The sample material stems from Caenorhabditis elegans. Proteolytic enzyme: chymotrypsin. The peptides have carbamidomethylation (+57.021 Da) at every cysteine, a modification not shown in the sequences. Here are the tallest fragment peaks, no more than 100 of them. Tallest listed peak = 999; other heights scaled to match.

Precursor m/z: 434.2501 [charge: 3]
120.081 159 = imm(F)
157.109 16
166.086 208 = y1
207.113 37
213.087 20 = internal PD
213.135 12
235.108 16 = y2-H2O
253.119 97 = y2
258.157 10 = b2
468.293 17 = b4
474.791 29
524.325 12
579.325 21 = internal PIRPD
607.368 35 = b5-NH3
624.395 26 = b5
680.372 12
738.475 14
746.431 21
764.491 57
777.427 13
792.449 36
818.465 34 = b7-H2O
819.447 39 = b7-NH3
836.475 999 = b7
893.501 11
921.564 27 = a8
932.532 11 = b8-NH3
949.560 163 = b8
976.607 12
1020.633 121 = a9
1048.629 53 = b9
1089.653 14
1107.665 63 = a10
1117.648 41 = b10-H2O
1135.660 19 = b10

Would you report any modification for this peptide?
No modifications to list.

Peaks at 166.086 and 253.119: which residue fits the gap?
Gap of 87.033 observed, consistent with residue mass 87.032 for serine (S).

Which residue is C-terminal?
Residue: phenylalanine (F).

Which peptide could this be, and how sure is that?
RTPIRPDLVSF, probability 99%

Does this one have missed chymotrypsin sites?
Yes, 1: after L8.

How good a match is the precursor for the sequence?
Calculated m/z: 434.2506; error: -1.1 ppm.

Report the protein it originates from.
Large ribosomal subunit protein uL4 (rpl-4, O02056), residues 28 to 38.

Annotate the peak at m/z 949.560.
m/z: 949.560 | Ion: b8 | Description: the first 8 residues (RTPIRPDL), charge 1+